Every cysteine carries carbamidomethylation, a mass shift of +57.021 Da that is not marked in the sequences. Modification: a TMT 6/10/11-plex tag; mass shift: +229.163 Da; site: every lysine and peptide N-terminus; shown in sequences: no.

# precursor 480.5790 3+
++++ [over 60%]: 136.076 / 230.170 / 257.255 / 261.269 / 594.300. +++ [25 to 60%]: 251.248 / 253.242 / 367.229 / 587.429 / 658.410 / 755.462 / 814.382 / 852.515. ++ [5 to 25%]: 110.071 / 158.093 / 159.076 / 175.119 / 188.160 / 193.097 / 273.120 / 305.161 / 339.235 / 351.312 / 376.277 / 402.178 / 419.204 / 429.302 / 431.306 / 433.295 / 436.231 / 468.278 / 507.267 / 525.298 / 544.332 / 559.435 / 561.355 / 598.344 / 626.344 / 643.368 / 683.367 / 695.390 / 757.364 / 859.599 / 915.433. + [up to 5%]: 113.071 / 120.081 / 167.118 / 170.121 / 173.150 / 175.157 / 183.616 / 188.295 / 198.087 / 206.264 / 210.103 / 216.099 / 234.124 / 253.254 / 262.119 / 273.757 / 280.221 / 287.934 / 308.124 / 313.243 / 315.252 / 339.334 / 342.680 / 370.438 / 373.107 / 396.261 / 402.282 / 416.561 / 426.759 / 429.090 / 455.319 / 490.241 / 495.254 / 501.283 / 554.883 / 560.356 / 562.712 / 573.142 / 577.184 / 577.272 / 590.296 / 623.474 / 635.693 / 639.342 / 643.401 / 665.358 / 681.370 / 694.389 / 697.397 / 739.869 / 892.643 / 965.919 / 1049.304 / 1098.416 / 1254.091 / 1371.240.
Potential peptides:
- HTGTGYSANFR (secure, 99%)
Modified residues: only the fixed ones; Chemical formula: C60[13C]4H95N18[15N]O19; Calculated monoisotopic mass: 1438.7156 Da; Intensity explained: 41%; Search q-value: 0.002; Species: Mytilus galloprovincialis; Measured neutral mass: 1438.715 Da
Fragment annotation: 110.071 -> imm(H), 120.081 -> imm(F), 136.076 -> imm(Y), 158.093 -> y1-NH3, 175.119 -> y1, 198.087 -> int GTG-H2O, 210.103 -> y3-NH3(2+), 216.099 -> int GTG, 230.170 -> intact tag, 273.120 -> int SAN, 305.161 -> y2-NH3, 308.124 -> int GYS, 339.235 -> a1, 367.229 -> b1, 419.204 -> y3-NH3, 436.231 -> y3, 468.278 -> b2, 490.241 -> y4-NH3, 507.267 -> y4, 525.298 -> b3, 577.272 -> y5-NH3, 594.300 -> y5, 626.344 -> b4, 665.358 -> b5-H2O, 683.367 -> b5, 757.364 -> y6, 814.382 -> y7, 915.433 -> y8

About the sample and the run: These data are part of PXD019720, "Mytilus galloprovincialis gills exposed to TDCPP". The sample comes from Mytilus galloprovincialis. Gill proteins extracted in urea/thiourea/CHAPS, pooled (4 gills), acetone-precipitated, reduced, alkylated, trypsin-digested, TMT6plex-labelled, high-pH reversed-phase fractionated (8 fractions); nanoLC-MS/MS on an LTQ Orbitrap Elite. Conditions of this sample: run type: fraction series; material: gills; mixed conditions: control, solvent control (acetone) and TDCPP 10 µg/L at 7 and 28 days; extract: high pH reversed-phase peptide fraction; fraction: fraction 7. Protease for the digest: trypsin. Mass spectrometer used: LTQ Orbitrap Elite.